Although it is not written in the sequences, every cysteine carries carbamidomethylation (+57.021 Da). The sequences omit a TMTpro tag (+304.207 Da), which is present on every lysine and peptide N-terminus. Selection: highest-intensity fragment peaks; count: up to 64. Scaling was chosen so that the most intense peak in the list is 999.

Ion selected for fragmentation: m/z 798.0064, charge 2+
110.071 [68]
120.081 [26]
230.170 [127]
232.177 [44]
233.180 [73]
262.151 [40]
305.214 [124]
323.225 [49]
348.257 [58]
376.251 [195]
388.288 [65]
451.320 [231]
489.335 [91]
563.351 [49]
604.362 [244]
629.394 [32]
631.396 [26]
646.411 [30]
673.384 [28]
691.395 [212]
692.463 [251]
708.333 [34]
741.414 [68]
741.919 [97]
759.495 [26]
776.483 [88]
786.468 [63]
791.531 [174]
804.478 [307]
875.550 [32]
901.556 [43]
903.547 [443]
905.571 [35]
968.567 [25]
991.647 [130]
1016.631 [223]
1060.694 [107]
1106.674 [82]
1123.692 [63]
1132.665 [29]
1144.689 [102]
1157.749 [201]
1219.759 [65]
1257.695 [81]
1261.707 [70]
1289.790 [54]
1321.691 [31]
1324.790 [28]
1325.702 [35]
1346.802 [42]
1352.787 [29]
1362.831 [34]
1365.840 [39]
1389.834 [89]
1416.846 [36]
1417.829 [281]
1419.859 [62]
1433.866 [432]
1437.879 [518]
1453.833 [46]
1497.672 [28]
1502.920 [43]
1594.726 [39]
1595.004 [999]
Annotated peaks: {"1595.004": "p", "903.547": "b6", "804.478": "b5", "692.463": "y3", "604.362": "b3", "451.320": "y1", "1016.631": "b7", "691.395": "b4", "376.251": "b1", "791.531": "y4", "991.647": "y6", "305.214": "whole tag", "1144.689": "b8", "489.335": "b2", "776.483": "a5", "1106.674": "y7", "1219.759": "y8", "786.468": "b5-H2O", "348.257": "a1", "875.550": "a6", "673.384": "b4-H2O"}
Best match: AIDSIVIQK
P(correct): 0.99
Next best: none close
Modifications: only the fixed ones
Calculated monoisotopic mass: 1593.9951 Da
Error: +2.0 ppm
Intensity explained: 55%
Bonds covered: 8 of 8
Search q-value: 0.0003
From protein: ABC-type oligopeptide transporter ABCB9 (Abcb9, Q9QYJ4)

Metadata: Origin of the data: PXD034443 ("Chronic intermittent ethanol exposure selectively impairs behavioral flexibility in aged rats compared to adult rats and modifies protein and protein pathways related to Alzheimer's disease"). Organism(s): Rattus norvegicus. Sample details: material: hippocampus; time: aged (70 weeks old at start); tmt mix: ethanol gavage and water gavage rats; fraction: 10. Cleaved with trypsin. Tandem mass spectra were obtained on Q Exactive HF.